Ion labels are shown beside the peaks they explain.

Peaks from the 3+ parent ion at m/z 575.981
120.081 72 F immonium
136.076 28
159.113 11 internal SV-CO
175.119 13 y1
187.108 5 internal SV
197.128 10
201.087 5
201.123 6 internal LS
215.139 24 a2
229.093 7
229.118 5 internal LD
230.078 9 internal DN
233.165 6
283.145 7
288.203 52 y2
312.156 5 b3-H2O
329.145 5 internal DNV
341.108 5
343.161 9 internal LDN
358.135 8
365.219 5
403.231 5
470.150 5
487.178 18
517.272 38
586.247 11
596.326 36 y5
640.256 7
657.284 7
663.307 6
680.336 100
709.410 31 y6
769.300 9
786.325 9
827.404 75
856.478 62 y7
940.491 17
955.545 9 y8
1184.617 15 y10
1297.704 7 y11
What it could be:
- ELSVLDNVFIGNHLR [near certain]
Intensity explained: 49%

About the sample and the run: Cleavage enzyme: trypsin. Data were collected on Orbitrap Exploris 480.